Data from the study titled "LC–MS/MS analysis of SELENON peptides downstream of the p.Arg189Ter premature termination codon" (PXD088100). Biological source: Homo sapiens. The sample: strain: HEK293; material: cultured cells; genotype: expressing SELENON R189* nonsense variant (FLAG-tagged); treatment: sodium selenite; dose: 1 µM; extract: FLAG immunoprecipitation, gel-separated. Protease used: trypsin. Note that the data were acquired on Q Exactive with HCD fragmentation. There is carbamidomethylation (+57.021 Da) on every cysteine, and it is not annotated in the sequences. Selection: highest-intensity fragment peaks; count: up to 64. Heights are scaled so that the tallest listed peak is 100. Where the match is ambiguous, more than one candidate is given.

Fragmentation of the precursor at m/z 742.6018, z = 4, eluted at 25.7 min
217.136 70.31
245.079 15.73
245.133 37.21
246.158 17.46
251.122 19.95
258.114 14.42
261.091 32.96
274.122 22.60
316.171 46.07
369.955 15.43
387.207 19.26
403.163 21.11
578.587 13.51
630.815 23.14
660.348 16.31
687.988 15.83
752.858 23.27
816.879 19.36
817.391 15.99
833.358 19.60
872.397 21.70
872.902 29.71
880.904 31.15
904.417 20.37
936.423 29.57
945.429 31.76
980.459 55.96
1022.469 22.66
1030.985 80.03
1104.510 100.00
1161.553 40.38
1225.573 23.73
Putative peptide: LMAAMEIFTAQQQEDIKDEDEREAR, firm
Modifications: none
Elemental formula: C123H199N35O46S2
Mass error: +1.0 ppm
Explained intensity: 80%
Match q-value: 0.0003
Order taken from the database: L1-M2, E6-I7, A10-Q11, E14-D15, I16-D18, E19-D20, E21-E23, A24-R25
Fragment matches:
246.158: y2
660.348: y5
904.417: y7
630.815: y10²⁺
752.858: y12²⁺
816.879: y13²⁺
880.904: y14²⁺
980.459: y16²⁺
1030.985: y17²⁺
1104.510: y18²⁺
1225.573: y20²⁺
817.391: y20³⁺
245.133: b2
316.171: b3
387.207: b4
872.397: y14-NH3²⁺
936.423: y15-NH3²⁺
1022.469: y17-NH3²⁺
217.136: a2
245.079: int(ED)
261.091: int(ME)
274.122: int(MAA)
872.902: y14-NH3²⁺ isotope